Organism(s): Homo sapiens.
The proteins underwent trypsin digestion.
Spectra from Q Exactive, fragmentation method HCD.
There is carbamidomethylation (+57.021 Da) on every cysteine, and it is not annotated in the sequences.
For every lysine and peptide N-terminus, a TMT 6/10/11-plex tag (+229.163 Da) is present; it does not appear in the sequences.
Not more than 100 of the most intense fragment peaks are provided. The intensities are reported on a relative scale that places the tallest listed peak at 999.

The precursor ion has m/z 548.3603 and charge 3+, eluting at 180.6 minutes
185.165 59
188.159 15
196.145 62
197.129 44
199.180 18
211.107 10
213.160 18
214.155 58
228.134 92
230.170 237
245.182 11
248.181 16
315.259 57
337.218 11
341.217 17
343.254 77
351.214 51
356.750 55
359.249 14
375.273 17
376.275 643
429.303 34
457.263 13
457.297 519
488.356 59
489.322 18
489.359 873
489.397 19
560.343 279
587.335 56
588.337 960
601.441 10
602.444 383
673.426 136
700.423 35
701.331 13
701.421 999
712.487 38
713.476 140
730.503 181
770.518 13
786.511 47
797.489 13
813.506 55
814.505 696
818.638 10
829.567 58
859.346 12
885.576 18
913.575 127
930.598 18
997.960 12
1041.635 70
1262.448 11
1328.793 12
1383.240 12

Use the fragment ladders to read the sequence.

The precursor, m/z 548.3603 with charge state 3+, has neutral mass 1642.059 Da.

We read the y series from the C-terminus, starting from water plus a proton (19.018):
y1 376.275: +357.257 = K(+229.16)
y2 489.359: +113.084 = L/I
y3 602.444: +113.085 = L/I
y4 730.503: +128.059 = Q
y5 829.567: +99.064 = V
Delta mass, final y ion to intact peptide (MH+): 813.50 = an unread stretch

Here is the b series, read from the N-terminus and starting from a proton (1.007):
b1 343.254: +342.247 = L/I with the terminal +229.16
b2 457.297: +114.043 = N
b3 588.337: +131.040 = M
b4 701.421: +113.084 = L/I
b5 814.505: +113.084 = L/I
b6 913.575: +99.070 = V
b7 1041.635: +128.060 = Q
Step from the last b ion to MH+ less water: 583.42 = an unread stretch

Calculated mass 1642.062 Da; matched peptide LNMILVQILK. These steps cannot tell L from I.

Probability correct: 0.99
Fragment matches: 185.165 -> int LV-CO, 213.160 -> int LV, 228.134 -> int VQ, 230.170 -> tag ion, 245.182 -> y2(2+), 315.259 -> a1, 341.217 -> int LVQ, 343.254 -> b1, 359.249 -> y1-NH3, 376.275 -> y1, 429.303 -> a2, 457.297 -> b2, 489.359 -> y2, 560.343 -> a3, 588.337 -> b3, 602.444 -> y3, 673.426 -> a4, 701.421 -> b4, 712.487 -> y4-H2O, 713.476 -> y4-NH3, 730.503 -> y4, 786.511 -> a5, 814.505 -> b5, 829.567 -> y5, 885.576 -> a6, 913.575 -> b6, 1041.635 -> b7